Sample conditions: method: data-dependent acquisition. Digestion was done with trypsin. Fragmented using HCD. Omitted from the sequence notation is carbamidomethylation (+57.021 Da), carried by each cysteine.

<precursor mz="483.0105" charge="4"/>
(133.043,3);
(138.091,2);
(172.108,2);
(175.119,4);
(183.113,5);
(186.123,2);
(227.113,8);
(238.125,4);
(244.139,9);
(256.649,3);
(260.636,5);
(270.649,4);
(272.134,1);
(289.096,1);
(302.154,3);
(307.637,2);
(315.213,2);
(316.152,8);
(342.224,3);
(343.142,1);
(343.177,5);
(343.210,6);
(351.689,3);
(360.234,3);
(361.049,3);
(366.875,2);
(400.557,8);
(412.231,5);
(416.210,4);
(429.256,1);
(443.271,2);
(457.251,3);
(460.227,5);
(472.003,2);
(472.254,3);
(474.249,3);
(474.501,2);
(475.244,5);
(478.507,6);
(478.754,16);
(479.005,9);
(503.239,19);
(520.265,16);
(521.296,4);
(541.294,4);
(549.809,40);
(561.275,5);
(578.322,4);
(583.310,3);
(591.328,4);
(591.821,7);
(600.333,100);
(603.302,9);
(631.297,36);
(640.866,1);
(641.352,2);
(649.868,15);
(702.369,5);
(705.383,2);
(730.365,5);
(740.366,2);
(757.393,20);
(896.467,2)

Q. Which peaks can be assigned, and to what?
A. 175.119 is y1 +R, 460.227 is y4 +GNN, 561.275 is y5 +T, 757.393 is y7 +PV, 457.251 is y8^2+ +R, 521.296 is y9^2+ +K, 549.809 is y10^2+ +G, 366.875 is y10^3+, 600.333 is y11^2+ +T, 400.557 is y11^3+, 649.868 is y12^2+ +V, 244.139 is b2 +SR, 343.210 is b3 +V, 172.108 is b3^2+, 503.239 is b4 +C, 631.297 is b5 +Q, 316.152 is b5^2+, 730.365 is b6 +V, 416.210 is b7^2+ +T, 272.134 is y2-17, 740.366 is y7-17, 896.467 is y8-17, 541.294 is y10-17^2+, 591.328 is y11-18^2+, 591.821 is y11-17^2+, 640.866 is y12-18^2+, 641.352 is y12-17^2+, 705.383 is y13-17^2+, 227.113 is b2-17, 307.637 is b5-17^2+, 315.213 is a3, 475.244 is a4, 603.302 is a5, 702.369 is a6, 478.507 is p-18^4+, 478.754 is p-17^4+, 186.123 is int. GK, 289.096 is int. CQ, 342.224 is int. GKR, 443.271 is int. TGKR, 133.043 is Imm-C(cam), 479.005 is p-17^4+ isotope

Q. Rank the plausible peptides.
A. SRVCQVTGKRPVTGNNR (0.99)

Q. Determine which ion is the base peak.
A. Assignment for m/z 600.333: y11^2+, i.e. the last 11 residues (TGKRPVTGNNR), charge 2+.

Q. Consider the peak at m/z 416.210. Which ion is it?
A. m/z 416.210 corresponds to b7^2+, i.e. the first 7 residues (SRVCQVT), charge 2+.